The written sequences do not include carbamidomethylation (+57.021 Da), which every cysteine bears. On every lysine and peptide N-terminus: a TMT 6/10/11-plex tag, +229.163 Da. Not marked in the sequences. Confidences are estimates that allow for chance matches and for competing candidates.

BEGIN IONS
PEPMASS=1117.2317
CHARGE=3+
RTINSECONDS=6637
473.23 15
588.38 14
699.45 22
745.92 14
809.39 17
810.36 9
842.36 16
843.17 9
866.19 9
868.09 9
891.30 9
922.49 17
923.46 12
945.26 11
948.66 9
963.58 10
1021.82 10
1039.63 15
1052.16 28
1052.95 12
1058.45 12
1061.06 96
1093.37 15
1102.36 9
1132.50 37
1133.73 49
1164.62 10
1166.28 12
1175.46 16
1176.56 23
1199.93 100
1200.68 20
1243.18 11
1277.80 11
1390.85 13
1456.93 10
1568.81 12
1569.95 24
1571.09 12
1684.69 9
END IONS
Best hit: HLLTDLPLPPELPGGDLS(ph)PPDS(ph)PEPK
Confidence: highly likely, 90%
Modified residues: phosphorylation on S18 and phosphorylation on S22
Formula: C140[13C]8H237N31[15N]2O50P2
Mass error: +0.9 ppm
Backbone bonds with an ion: 10 of 25
Source protein: Cyclin-dependent kinase 12 (CDK12, Q9NYV4)
Residues: 664-689
Species: Homo sapiens
Order taken from the database: H1-D5, P10-L12, G14-S18, P19-S22, P23-E24, P25-K26
Peak labels: 1061.06 is y17++, 1132.50 is b8, 1176.56 is b20-H2O++ or b20-NH3++, 699.45 is y4, 809.39 is b5, 922.49 is b6, 842.36 is y14-H3PO4++, 1175.46 is y8, 473.23 is y2, 588.38 is y8++, 1568.81 is b12, 923.46 is b6 iso1, 1166.28 is y19++, 963.58 is y16-H3PO4++, 891.30 is y14++, 810.36 is b5 iso1, 1684.69 is y13

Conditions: The sample analysed here came from Homo sapiens. The sample: strain: HEK293T; material: cells; extract: phosphopeptide enrichment (Fe-NTA); fraction: 6. Cleaved with trypsin. MS/MS on Orbitrap Fusion Lumos, fragmentation by CID. Fragment masses are of low resolution, good to about 0.5 m/z.